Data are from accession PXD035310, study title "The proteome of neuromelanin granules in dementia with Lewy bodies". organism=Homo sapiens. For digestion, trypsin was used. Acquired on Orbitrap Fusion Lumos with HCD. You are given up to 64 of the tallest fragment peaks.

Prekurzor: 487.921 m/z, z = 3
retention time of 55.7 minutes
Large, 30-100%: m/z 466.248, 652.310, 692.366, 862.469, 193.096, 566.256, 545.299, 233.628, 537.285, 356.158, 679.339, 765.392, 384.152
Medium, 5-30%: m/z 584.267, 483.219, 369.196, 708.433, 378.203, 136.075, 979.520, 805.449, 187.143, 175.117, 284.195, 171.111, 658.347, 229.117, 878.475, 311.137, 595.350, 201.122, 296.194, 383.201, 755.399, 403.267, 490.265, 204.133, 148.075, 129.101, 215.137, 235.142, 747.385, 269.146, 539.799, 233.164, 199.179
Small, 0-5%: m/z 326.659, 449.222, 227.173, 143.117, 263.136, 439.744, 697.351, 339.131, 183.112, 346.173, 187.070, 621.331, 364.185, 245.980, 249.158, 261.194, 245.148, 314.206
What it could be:
1. [+57.0215]-YYVTIIDAPGHR | 90%
PTMs: carbamidomethylation on the N-terminus; Formula: C67H100N18O19; Theoretical neutral mass: 1460.7412 Da; Backbone bonds with an ion: 10 of 11; Measured neutral mass: 1460.741 Da; Residues whose order the peaks leave open: G10-H11
Ions assigned:
| m/z | ion |
|---|---|
| 136.075 | Imm-Y |
| 175.117 | y1 |
| 183.112 | internal VT-18 |
| 187.070 | internal DA |
| 187.143 | internal TI-28 |
| 193.096 | a1 |
| 199.179 | internal II-28 |
| 201.122 | internal VT |
| 215.137 | internal TI |
| 227.173 | internal II |
| 229.117 | internal ID |
| 233.628 | y4^2 |
| 235.142 | internal YV-28 |
| 263.136 | internal YV |
| 269.146 | y5^2 |
| 296.194 | internal VTI-18 |
| 314.206 | internal VTI |
| 326.659 | y6^2 |
| 346.173 | internal YVT-18 |
| 356.158 | a2 |
| 364.185 | internal YVT |
| 369.196 | y3 |
| 383.201 | y7^2 |
| 384.152 | b2 |
| 439.744 | y8^2 |
| 449.222 | y4-17 |
| 466.248 | y4 |
| 483.219 | b3 |
| 490.265 | y9^2 |
| 537.285 | y5 |
| 539.799 | y10^2 |
| 566.256 | b4-18 |
| 584.267 | b4 |
| 621.331 | y11^2 |
| 652.310 | y6 |
| 679.339 | b5-18 |
| 697.351 | b5 |
| 747.385 | y7-18 |
| 765.392 | y7 |
| 878.475 | y8 |
| 979.520 | y9 |